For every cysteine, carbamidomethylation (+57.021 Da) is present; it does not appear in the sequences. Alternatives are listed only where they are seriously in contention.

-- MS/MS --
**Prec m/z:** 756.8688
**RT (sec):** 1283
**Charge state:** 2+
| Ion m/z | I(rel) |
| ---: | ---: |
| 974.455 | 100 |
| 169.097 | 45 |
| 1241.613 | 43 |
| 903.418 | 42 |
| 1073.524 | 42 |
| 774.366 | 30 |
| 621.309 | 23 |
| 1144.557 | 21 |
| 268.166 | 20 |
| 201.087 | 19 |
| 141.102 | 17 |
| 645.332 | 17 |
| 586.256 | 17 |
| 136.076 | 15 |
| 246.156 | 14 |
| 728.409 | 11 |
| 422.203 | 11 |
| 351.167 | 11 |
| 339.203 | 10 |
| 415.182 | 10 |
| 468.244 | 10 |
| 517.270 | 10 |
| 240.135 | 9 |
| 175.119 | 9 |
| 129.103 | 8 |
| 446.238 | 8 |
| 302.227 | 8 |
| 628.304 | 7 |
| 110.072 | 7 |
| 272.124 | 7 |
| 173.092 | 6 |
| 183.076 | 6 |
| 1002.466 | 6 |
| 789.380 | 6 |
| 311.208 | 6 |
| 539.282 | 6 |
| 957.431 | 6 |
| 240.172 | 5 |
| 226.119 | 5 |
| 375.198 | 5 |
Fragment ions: y9 = 974.46, int. AP = 169.10, y12 = 1241.61, y8 = 903.42, y10 = 1073.52, y12^2 = 621.31, y11 = 1144.56, int. PAV = 268.17, b2 = 201.09, int. AP-CO = 141.10, y6 = 645.33, y2 = 246.16, b5-H2O = 422.20, b4-H2O = 351.17, int. APAV = 339.20, int. PAVAE = 468.24, y5 = 517.27, int. AAP = 240.14, y1 = 175.12, y4 = 446.24, y6-NH3 = 628.30, b3 = 272.12, a2 = 173.09, b2-H2O = 183.08, b6 = 539.28, y9-NH3 = 957.43, y3 = 375.20
Hits:
* EAAPAVAEEQAAEAR (99%)
Calculated mass: 1511.7216 Da
Error: +1.0 ppm
Share of listed intensity explained: 80%
Neutral mass: 1511.723 Da

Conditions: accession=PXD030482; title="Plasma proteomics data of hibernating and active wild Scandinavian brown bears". Sample species: Ursus arctos arctos. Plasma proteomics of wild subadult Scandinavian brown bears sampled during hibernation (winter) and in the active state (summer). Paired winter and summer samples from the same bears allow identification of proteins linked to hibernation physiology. Sample details: material: blood plasma (EDTA); extract: 50K MWCO filter permeate. The proteins had been digested by trypsin. Instrument used: Q Exactive HF. Fragmentation used: HCD.